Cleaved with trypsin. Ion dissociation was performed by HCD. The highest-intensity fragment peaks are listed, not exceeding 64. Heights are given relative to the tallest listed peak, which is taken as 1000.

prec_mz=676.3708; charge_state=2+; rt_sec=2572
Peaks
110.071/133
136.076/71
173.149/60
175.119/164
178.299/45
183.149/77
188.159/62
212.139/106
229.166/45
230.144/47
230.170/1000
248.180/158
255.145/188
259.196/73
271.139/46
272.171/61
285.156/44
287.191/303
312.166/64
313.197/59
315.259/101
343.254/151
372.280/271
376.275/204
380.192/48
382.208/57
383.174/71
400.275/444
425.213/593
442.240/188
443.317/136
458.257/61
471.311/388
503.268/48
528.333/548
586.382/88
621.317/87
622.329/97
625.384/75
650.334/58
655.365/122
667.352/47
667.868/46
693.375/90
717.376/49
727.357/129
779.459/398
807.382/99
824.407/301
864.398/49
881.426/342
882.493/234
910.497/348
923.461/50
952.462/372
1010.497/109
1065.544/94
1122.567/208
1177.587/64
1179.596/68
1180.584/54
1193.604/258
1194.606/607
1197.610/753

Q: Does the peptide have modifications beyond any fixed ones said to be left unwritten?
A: Yes, the peptide carries a TMT 6/10/11-plex tag on the N-terminus and oxidation on P9.

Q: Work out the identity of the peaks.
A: 175.119 (y1), 230.170 (whole tag), 255.145 (y2-NH3), 259.196 (a1), 272.171 (y2), 287.191 (b1), 312.166 (y3-NH3), 372.280 (a2), 383.174 (int. PPGM), 400.275 (b2), 425.213 (y4-NH3), 442.240 (y4), 443.317 (a3), 471.311 (b3), 528.333 (b4), 625.384 (b5), 727.357 (y7), 779.459 (b7), 807.382 (y8-NH3), 824.407 (y8), 864.398 (y9-NH3), 881.426 (y9), 910.497 (b8), 952.462 (y10), 1065.544 (y11)

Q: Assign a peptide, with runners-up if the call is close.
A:
#1 [+229.1629]-GLAGPPGMP[+15.9949]GPR, probability 0.95

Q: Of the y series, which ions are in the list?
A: y1, y2, y4, y7, y8, y9, y10 and y11.

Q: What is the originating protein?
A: Collagen alpha-1(III) chain (COL3A1, P02461, Homo sapiens), residues 957 to 968; the same sequence is also encoded elsewhere (other genes: 1).

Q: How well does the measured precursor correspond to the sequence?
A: The m/z should be 676.3713 in theory, so the error is -0.8 ppm.